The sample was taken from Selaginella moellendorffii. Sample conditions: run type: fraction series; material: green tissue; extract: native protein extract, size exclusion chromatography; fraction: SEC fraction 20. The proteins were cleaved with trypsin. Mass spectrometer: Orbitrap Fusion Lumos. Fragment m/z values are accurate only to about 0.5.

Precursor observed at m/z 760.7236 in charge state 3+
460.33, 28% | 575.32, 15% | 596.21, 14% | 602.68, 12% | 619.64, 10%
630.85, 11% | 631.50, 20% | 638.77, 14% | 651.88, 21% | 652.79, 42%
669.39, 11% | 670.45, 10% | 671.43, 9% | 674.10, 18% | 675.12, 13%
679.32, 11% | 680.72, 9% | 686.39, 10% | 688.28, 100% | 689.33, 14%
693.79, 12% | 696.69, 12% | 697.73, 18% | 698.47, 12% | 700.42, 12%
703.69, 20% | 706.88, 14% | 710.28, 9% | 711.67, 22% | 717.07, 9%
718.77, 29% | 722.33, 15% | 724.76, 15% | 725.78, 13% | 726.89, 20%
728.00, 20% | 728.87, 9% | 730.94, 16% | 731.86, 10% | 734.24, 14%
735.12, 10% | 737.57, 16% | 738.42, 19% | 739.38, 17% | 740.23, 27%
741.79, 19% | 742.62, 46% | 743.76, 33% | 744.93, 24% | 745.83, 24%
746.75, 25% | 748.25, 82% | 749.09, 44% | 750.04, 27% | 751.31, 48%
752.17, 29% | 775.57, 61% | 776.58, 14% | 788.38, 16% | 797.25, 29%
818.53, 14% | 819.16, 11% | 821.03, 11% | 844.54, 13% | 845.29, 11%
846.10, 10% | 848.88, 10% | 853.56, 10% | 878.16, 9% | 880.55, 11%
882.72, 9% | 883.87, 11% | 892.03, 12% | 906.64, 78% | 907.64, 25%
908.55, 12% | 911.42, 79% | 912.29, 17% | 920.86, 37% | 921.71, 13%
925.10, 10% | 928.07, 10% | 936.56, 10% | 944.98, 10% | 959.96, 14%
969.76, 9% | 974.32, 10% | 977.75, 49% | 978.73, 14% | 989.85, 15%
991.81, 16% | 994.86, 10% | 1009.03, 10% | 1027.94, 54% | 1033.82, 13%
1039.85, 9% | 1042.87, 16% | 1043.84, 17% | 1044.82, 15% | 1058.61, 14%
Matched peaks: 460.33 is y4 | 575.32 is y5 | 775.57 is y7 | 906.64 is y8 | 977.75 is y9 | 1042.87 is y18++ | 700.42 is b6 | 596.21 is b10++ | 797.25 is b14++ | 911.42 is b16++ | 652.79 is b11++ or y12++ | 688.28 is b12++ or y6 | 776.58 is y7 M+1 | 907.64 is y8 M+1 | 978.73 is y9 M+1
Candidate: VPFLDKEFVDIAMSIDPSEK (confidence 0.99)
Chemical formula: C104H162N22O33S
Theoretical neutral mass: 2279.1395 Da
Precursor error: +4.1 ppm
Measured neutral mass: 2279.149 Da